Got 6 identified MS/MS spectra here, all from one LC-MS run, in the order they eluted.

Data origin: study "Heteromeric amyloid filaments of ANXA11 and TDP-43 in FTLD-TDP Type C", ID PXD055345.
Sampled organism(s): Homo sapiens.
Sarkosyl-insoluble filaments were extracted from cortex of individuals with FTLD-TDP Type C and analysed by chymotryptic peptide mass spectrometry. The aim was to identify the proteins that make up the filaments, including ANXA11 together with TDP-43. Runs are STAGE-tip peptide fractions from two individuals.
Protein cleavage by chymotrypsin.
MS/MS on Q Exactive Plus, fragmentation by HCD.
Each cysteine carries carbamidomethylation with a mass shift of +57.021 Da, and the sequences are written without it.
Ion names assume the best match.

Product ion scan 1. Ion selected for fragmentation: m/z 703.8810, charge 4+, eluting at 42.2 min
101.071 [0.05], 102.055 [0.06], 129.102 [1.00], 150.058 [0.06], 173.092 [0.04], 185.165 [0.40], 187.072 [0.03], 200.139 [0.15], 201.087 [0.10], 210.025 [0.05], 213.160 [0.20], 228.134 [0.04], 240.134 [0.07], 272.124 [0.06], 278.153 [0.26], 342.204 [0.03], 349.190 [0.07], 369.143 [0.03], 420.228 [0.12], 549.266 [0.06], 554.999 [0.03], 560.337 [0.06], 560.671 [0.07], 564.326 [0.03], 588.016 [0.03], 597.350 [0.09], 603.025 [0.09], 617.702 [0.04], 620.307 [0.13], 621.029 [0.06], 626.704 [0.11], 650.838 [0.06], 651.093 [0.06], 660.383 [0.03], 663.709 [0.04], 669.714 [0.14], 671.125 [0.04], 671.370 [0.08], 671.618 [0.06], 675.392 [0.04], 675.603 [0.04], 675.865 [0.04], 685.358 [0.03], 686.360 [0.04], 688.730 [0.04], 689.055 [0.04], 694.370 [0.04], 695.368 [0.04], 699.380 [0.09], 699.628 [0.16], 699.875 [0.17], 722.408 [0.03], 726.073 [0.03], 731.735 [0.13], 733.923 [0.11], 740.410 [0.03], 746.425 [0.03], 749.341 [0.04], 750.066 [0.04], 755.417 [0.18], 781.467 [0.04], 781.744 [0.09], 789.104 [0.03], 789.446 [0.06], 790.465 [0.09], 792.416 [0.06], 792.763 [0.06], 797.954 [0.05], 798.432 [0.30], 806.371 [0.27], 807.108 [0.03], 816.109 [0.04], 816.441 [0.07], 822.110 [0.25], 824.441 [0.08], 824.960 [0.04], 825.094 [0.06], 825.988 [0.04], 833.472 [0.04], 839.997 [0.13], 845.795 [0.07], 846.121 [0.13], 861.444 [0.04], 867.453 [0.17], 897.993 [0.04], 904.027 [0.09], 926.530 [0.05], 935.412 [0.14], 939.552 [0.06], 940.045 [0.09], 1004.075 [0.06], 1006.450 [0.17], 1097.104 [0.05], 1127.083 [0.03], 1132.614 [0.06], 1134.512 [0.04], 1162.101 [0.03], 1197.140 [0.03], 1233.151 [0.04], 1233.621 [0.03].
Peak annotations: y1 at 150.058, y2 at 278.153, y3 at 349.190, y4 at 420.228, y5 at 549.266, y6 at 620.307, y7 at 749.341, y8 at 806.371, y9 at 935.412, y10 at 1006.450, y11 at 1134.512, y21 3+ at 781.744, y22 3+ at 824.441, y23 3+ at 867.453, y23 4+ at 650.838, b2 at 213.160, b3 at 342.204, b8 at 926.530, b12 2+ at 733.923, b13 2+ at 790.465, b14 2+ at 839.997, b14 3+ at 560.337, b15 2+ at 904.027, b15 3+ at 603.025, b16 2+ at 939.552, b16 3+ at 626.704, b17 2+ at 1004.075, b17 3+ at 669.714, b18 3+ at 688.730, b19 2+ at 1097.104, b19 3+ at 731.735, b20 2+ at 1132.614, b20 3+ at 755.417, b21 2+ at 1197.140, b21 3+ at 798.432, b22 3+ at 822.110, b23 3+ at 845.795, b13-H2O 2+ at 781.467, a2 at 185.165, precursor-H2O 4+ at 699.380, precursor-NH3 4+ at 699.628, AE-CO internal at 173.092, EG internal at 187.072, KA internal at 200.139, AE internal at 201.087, VQ internal at 228.134, AEA internal at 272.124, immonium Q at 101.071, immonium E at 102.055, b14 3+ iso1 at 560.671, y23 4+ iso1 at 651.093, precursor-NH3 4+ iso1 at 699.875
Putative peptide: LVEKAKQEQRQKIVQAEGEAEAAKM
How sure: 0.99
Theoretical neutral mass: 2811.4913 Da; Explained intensity: 64%; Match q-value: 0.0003; Protein match: Prohibitin-2 (PHB2, Q99623); Taxon: Homo sapiens

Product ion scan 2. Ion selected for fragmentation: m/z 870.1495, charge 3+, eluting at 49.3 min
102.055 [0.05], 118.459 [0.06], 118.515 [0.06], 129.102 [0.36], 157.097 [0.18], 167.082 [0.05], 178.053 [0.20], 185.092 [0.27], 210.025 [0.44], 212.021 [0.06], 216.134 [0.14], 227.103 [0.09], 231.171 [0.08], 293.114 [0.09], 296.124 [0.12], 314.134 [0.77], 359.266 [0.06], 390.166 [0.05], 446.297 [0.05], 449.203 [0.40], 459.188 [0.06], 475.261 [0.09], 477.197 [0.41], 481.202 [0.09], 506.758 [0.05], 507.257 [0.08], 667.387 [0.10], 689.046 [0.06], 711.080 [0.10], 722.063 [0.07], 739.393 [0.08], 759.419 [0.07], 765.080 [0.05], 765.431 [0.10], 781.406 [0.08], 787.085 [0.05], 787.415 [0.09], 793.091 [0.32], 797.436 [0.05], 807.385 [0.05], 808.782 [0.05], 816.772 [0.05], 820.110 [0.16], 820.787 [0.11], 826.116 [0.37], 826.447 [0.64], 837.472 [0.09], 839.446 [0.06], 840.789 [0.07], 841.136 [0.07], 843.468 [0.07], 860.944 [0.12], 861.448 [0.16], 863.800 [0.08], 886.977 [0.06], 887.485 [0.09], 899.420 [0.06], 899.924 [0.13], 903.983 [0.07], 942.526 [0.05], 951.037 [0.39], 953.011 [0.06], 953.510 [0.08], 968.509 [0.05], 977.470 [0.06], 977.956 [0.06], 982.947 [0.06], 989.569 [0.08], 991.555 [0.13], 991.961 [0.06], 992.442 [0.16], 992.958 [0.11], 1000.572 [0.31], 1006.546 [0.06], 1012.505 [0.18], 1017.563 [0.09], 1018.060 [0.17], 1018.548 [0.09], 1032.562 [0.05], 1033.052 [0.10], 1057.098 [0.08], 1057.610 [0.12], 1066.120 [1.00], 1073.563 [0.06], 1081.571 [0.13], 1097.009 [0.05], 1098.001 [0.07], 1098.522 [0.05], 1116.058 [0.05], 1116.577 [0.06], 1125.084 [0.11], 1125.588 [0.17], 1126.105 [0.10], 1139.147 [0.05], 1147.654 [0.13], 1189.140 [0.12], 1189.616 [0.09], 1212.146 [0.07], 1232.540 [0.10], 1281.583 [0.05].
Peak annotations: y2 at 231.171, y3 at 359.266, y4 at 446.297, y19 2+ at 1066.120, y20 2+ at 1147.654, y20 3+ at 765.431, b2 at 185.092, b3 at 314.134, b4 at 477.197, b13 2+ at 739.393, b15 2+ at 839.446, b17 2+ at 953.011, b19 2+ at 1081.571, b20 2+ at 1125.084, b21 2+ at 1189.140, y19-NH3 2+ at 1057.610, y20-NH3 2+ at 1139.147, b2-H2O at 167.082, b3-H2O at 296.124, b4-H2O at 459.188, b14-NH3 2+ at 781.406, b20-NH3 2+ at 1116.577, a2 at 157.097, a4 at 449.203, precursor-H2O 3+ at 863.800, PEY internal at 390.166, immonium E at 102.055, b17 2+ iso1 at 953.510, b20 2+ iso1 at 1125.588
Putative peptide: SPEYPGPSHRIKKTVQVEQSKVL isolated at M+1
How sure: 0.90
Theoretical neutral mass: 2606.4180 Da; Explained intensity: 38%; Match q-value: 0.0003; Protein match: Septin-7 (SEPTIN7, Q16181); Taxon: Homo sapiens

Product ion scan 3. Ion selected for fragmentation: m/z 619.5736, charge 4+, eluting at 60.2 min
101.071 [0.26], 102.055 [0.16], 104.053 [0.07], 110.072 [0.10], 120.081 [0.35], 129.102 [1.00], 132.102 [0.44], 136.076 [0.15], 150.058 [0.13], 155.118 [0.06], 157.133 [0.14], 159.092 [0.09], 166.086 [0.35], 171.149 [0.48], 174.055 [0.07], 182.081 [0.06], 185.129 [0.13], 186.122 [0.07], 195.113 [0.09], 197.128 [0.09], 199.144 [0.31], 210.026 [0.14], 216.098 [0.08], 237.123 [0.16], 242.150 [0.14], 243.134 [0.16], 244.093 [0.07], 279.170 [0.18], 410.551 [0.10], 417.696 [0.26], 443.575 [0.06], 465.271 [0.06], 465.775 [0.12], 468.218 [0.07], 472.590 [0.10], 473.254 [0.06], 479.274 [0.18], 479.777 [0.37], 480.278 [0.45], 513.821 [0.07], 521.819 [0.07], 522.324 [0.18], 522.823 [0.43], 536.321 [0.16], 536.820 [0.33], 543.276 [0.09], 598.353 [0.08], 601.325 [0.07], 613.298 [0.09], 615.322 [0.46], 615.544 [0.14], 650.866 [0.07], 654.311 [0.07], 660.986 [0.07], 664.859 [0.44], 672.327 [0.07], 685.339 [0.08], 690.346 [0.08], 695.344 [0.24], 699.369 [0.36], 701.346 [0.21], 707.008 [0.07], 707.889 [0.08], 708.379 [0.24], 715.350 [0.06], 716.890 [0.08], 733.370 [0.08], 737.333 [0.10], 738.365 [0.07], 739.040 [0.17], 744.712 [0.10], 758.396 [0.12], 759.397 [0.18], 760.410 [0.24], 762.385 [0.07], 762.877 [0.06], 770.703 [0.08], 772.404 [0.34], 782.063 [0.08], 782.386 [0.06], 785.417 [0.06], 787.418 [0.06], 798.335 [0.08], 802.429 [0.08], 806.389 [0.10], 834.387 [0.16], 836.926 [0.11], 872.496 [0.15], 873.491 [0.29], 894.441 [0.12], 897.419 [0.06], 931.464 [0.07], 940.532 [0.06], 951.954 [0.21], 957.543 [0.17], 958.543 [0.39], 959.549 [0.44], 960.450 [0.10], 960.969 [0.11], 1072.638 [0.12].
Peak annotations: y1 at 132.102, y7 at 802.429, y8 at 931.464, b10 2+ at 615.322, b10 3+ at 410.551, b11 2+ at 664.859, b11 3+ at 443.575, b12 2+ at 708.379, b12 3+ at 472.590, b13 2+ at 772.404, b14 2+ at 836.926, b15 2+ at 894.441, b16 2+ at 951.954, b18 3+ at 701.346, b19 3+ at 739.040, y2-H2O at 242.150, y2-NH3 at 243.134, y7-NH3 at 785.417, b12-H2O 2+ at 699.369, immonium Q at 101.071, immonium E at 102.055, immonium M at 104.053
Putative peptide: KRSLEQARMEVSQEDDKALQL isolated at M+1
How sure: 0.99
Theoretical neutral mass: 2473.2595 Da; Explained intensity: 27%; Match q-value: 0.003; Protein match: Citron Rho-interacting kinase (CIT, O14578); Taxon: Homo sapiens

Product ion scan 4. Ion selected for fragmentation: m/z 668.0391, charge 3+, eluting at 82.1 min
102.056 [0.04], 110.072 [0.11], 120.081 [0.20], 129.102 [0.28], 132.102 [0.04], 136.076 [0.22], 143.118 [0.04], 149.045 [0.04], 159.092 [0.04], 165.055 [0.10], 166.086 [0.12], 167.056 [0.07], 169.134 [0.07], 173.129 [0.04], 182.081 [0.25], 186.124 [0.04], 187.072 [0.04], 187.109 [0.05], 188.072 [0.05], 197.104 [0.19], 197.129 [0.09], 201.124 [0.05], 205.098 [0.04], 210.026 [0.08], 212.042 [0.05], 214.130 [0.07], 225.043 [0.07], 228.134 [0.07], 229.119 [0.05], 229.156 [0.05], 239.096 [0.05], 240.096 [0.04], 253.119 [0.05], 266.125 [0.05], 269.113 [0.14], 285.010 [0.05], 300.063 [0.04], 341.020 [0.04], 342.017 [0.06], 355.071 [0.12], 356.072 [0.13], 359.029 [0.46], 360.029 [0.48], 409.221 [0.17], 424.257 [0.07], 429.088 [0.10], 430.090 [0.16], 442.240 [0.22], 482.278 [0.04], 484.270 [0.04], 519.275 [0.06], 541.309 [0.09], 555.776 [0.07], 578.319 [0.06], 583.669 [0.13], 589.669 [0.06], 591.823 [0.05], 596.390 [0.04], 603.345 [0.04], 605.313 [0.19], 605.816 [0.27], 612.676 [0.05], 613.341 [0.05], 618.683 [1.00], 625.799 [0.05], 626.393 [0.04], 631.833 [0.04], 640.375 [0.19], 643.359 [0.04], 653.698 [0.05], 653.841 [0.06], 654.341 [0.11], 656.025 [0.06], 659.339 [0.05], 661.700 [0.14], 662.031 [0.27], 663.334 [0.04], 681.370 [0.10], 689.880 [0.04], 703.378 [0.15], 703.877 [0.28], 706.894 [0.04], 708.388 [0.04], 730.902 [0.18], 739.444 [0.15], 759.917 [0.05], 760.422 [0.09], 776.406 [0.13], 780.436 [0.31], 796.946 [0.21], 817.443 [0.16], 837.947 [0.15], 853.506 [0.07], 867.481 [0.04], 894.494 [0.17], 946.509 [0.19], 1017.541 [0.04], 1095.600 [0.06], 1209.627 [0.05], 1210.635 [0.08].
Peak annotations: y1 at 166.086, y2 at 253.119, y3 at 409.221, y8 2+ at 482.278, y11 2+ at 631.833, y12 2+ at 681.370, y13 2+ at 730.902, y14 2+ at 780.436, y15 2+ at 837.947, y16 2+ at 894.494, b2 at 214.130, b4 at 442.240, b5 at 541.309, b6 at 640.375, b7 at 739.444, b9 2+ at 484.270, b11 at 1095.600, b15 2+ at 796.946, y6-NH3 at 776.406, y8-NH3 at 946.509, y9-NH3 at 1017.541, b2-NH3 at 197.104, precursor-H2O 3+ at 661.700, precursor-NH3 3+ at 662.031, immonium F at 120.081
Putative peptide: GRIDVVVNNAGILRDRSF isolated at M+1
How sure: 0.99
Theoretical neutral mass: 2000.0916 Da; Explained intensity: 31%; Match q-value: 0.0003; Protein match: Peroxisomal multifunctional enzyme type 2 (HSD17B4, P51659); Taxon: Homo sapiens

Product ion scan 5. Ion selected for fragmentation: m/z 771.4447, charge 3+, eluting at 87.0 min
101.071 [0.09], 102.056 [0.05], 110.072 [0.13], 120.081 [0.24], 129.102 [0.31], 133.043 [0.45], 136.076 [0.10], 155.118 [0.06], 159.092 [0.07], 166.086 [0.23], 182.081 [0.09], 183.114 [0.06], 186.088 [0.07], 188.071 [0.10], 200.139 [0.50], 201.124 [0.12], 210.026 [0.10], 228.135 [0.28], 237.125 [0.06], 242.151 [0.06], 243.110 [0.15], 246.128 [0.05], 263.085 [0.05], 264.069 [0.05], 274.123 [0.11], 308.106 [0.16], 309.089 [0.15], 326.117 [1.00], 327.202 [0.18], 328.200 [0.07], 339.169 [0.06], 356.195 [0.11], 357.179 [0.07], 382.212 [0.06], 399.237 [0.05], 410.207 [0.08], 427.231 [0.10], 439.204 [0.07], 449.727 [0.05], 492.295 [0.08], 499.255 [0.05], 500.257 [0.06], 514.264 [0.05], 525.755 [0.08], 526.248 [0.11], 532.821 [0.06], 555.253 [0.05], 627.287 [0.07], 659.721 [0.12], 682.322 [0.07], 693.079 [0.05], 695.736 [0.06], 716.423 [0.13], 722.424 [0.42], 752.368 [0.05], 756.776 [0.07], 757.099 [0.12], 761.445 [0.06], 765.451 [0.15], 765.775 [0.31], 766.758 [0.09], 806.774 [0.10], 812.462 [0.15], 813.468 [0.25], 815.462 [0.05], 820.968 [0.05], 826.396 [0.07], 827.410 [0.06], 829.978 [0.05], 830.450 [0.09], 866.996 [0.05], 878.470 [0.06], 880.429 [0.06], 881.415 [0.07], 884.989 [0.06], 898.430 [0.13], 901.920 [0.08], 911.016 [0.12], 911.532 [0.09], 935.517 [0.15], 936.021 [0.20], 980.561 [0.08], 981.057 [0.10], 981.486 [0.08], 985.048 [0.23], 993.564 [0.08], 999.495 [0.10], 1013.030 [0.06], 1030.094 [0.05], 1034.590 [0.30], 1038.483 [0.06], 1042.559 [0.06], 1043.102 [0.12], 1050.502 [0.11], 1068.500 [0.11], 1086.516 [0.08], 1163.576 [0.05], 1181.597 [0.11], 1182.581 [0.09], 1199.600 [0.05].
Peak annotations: y1 at 166.086, y2 at 237.125, y4 at 492.295, y8 at 878.470, y18 2+ at 993.564, y19 2+ at 1043.102, y19 3+ at 695.736, b2 at 228.135, b3 at 327.202, b9 2+ at 532.821, b14 2+ at 761.445, b17 2+ at 911.016, y15-NH3 2+ at 820.968, y16-NH3 2+ at 884.989, y17-NH3 2+ at 935.517, y18-NH3 2+ at 985.048, y19-NH3 2+ at 1034.590, b18-NH3 2+ at 980.561, b19-NH3 2+ at 1030.094, a2 at 200.139, precursor-H2O 3+ at 765.451, precursor-NH3 3+ at 765.775, immonium Q at 101.071, immonium E at 102.056, immonium F at 120.081, y17-NH3 2+ iso1 at 936.021, b18-NH3 2+ iso1 at 981.057
Putative peptide: NIVVTQPRRISAVSVAERVAF
How sure: 0.90
Theoretical neutral mass: 2311.3124 Da; Explained intensity: 33%; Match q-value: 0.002; Protein match: ATP-dependent RNA helicase A (DHX9, Q08211); Taxon: Homo sapiens

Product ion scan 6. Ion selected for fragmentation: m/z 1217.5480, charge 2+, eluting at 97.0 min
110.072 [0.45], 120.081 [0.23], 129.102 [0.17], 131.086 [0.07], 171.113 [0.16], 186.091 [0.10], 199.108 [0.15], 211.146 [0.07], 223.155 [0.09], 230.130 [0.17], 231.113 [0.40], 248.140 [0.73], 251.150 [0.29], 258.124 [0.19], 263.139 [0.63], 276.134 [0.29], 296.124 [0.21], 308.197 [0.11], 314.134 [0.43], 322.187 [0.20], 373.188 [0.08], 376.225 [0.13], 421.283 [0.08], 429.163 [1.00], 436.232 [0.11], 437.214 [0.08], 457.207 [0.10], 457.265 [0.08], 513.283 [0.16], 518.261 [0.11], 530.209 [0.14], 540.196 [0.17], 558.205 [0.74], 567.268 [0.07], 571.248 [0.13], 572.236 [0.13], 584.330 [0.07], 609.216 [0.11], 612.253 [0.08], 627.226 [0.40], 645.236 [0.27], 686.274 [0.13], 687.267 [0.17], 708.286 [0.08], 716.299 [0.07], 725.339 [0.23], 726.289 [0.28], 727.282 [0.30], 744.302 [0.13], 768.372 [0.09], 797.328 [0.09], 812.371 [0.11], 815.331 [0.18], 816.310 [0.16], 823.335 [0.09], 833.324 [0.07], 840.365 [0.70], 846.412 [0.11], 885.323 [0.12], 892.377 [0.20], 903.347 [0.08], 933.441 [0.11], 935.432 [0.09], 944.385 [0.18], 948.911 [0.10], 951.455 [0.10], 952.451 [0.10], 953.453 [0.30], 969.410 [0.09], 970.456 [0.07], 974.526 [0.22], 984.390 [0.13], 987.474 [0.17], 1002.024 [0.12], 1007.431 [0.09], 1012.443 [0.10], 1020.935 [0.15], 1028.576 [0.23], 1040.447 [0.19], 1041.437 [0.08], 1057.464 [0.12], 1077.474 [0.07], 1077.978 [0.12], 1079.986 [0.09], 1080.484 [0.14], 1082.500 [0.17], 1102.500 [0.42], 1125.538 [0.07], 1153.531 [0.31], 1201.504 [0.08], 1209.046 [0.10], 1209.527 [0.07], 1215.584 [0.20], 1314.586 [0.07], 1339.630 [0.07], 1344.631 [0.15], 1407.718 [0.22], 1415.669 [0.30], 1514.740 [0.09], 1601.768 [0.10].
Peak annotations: y2 at 263.139, y3 at 376.225, y4 at 513.283, y9 at 987.474, y10 at 1102.500, y11 at 1215.584, y12 at 1344.631, y13 at 1415.669, y14 at 1514.740, y15 at 1601.768, y20 2+ at 1079.986, y21 2+ at 1153.531, b2 at 276.134, b3 at 373.188, b7 at 833.324, y7-NH3 at 812.371, y9-NH3 at 970.456, b2-H2O at 258.124, b4-NH3 at 457.207, b5-H2O at 571.248, b5-NH3 at 572.236, b6-H2O at 686.274, b6-NH3 at 687.267, b7-H2O at 815.331, b7-NH3 at 816.310, b8-NH3 at 903.347, b11-H2O at 1201.504, b12-H2O at 1314.586, b19-H2O 2+ at 1020.935, b20-H2O 2+ at 1077.474, b20-NH3 2+ at 1077.978, a2 at 248.140, precursor-NH3 2+ at 1209.046, PTD-H2O internal at 296.124, PTD internal at 314.134, AHL internal at 322.187, PTDD internal at 429.163, NAHL internal at 436.232, PTDDE internal at 558.205, PTDDES internal at 645.236, immonium H at 110.072, immonium F at 120.081, y20 2+ iso1 at 1080.484
Putative peptide: QFPTDDESVAEIN[Deamidated]GTMNAHLPF
How sure: 0.98
Theoretical neutral mass: 2433.0795 Da; Explained intensity: 53%; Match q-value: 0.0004; Protein match: Septin-6 (SEPTIN6, Q14141); Taxon: Homo sapiens